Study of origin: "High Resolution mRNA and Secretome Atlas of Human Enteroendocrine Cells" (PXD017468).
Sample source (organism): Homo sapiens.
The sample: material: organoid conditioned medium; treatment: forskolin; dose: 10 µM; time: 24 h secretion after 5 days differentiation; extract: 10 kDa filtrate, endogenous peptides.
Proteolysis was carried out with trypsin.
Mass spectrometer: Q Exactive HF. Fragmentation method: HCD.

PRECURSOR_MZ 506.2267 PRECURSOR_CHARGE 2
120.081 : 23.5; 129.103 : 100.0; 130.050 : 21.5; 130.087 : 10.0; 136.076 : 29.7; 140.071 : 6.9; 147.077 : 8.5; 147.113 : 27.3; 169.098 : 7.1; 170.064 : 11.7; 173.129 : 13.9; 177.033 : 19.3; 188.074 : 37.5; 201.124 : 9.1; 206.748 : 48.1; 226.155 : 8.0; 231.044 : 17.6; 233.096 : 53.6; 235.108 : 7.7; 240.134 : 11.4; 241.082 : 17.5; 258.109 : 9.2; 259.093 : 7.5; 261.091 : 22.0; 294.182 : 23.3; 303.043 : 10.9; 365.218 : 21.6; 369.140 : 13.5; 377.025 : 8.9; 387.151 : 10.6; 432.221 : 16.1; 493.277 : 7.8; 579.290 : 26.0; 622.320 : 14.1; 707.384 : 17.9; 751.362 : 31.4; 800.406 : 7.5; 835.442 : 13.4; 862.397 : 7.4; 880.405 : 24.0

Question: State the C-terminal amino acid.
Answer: Lysine (K)

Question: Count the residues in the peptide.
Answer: Its length is 8 residues.

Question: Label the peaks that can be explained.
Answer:
* 147.113 = y1
* 294.182 = y2
* 365.218 = y3
* 493.277 = y4
* 622.320 = y5
* 751.362 = y6
* 880.405 = y7
* 261.091 = b2
* 129.103 = y1-H2O
* 130.087 = y1-NH3
* 862.397 = y7-H2O
* 233.096 = a2
* 369.140 = internal EEQ-H2O
* 387.151 = internal EEQ
* 120.081 = immonium F

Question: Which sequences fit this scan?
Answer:
* MEEEQAFK: secure, 99%

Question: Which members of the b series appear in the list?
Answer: b2.

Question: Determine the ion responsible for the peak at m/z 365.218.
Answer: m/z 365.218 represents y3, namely the last 3 residues (AFK), charge 1+.

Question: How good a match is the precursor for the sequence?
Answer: Against the calculated m/z of 506.2262, the error is +0.9 ppm.

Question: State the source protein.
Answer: Heterogeneous nuclear ribonucleoprotein K (HNRNPK, P61978), residues 27 to 34.